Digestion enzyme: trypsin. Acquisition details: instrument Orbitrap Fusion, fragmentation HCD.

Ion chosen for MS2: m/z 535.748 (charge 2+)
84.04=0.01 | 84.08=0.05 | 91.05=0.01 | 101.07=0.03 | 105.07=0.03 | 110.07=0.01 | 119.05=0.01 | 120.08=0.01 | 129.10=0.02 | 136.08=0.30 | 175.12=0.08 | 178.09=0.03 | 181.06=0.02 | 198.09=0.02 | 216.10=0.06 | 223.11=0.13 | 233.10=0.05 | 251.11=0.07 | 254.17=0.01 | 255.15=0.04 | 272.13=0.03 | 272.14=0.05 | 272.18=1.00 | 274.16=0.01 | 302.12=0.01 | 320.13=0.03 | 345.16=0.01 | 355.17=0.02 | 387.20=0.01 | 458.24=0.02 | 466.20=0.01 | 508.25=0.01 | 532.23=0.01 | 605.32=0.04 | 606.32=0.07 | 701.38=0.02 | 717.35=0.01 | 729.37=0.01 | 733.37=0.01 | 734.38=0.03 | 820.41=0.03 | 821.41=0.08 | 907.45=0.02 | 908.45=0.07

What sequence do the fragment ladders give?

For precursor m/z 535.748 and charge 2+: neutral mass 1069.481 Da.

From a start of water plus a proton (19.018), the y ions read from the C-terminal end:
y1 175.12: +156.10 = R
y2 272.18: +97.06 = P
y3 387.20: +115.02 = D
y4 458.24: +71.04 = A
y5 605.32: +147.08 = F
y6 733.37: +128.05 = Q
y7 820.41: +87.04 = S
y8 907.45: +87.04 = S
From the last y ion to the whole peptide (MH+): 163.04 = Y

The b-ion series, read from the N-terminus, with a start of 1.007 (one proton):
b2 251.11: +250.10 = a gap consistent with S + Y
b4 466.20: +215.09 = a gap consistent with N + T, or Q + S

Peptide match YSSQFADPR; calc. mass 1069.483 Da.

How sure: 99%
Marked peaks:
Q-17 immonium: 84.04
Q immonium: 101.07
F immonium: 120.08
Y immonium: 136.08
y1: 175.12
internal-SQ-18: 198.09
internal-SQ: 216.10
a2: 223.11
b2-18: 233.10
b2: 251.11
y2-18: 254.17
y2-17: 255.15
y2: 272.18
b3-18: 320.13
y3: 387.20
y4: 458.24
b4: 466.20
y5: 605.32
y6: 733.37
y7: 820.41
y8: 907.45